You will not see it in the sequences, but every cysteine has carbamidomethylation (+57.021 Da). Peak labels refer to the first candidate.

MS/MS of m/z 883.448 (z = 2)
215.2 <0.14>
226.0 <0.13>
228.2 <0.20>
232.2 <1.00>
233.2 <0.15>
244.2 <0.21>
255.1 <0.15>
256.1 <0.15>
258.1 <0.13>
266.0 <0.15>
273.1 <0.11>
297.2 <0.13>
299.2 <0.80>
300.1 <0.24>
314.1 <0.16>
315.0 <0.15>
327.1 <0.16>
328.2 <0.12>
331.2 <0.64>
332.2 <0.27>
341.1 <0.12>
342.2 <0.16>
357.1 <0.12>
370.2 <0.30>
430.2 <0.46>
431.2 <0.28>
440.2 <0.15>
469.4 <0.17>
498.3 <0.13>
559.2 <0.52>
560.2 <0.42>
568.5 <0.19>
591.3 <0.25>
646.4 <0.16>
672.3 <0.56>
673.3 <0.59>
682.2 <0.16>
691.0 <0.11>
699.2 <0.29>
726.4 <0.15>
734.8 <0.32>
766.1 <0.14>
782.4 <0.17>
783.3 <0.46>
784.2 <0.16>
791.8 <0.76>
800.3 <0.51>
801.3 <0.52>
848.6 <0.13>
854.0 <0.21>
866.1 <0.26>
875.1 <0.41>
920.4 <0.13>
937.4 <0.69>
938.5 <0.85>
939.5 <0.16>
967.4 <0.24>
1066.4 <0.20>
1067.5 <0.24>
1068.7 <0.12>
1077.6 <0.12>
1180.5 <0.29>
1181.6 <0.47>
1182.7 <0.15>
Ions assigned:
y2+: 232.2
y3+: 331.2
y4+: 430.2
y5+: 559.2
y6+: 672.3
y7+: 800.3
y8+: 937.4
y8++: 469.4
y9+: 1066.4
y10+: 1180.5
y13++: 734.8
y14++: 791.8
b3+: 299.2
b4+: 370.2
y3-NH3+: 314.1
y8-NH3+: 920.4
b5-NH3+: 440.2
b7-H2O+: 682.2
a4+: 342.2
y7-H2O+ or y14-H2O++: 782.4
Likeliest peptide: AINASENEHQIEVVGR
Confidence: very strong
Formula: C73H120N24O27
Calculated monoisotopic mass: 1764.8755 Da
Share of listed intensity explained: 45%
Bonds covered: 12 of 15
Taxon: Bacillus subtilis

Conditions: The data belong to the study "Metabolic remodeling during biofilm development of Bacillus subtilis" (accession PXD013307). Species: Bacillus subtilis subsp. subtilis NCIB 3610 = ATCC 6051 = DSM 10. Sample details: strain: NCIB 3610; material: pellicle biofilm cells; time: 28 h. Protease: trypsin. Ions fragmented via HCD. Fragment m/z values are accurate only to about 0.5.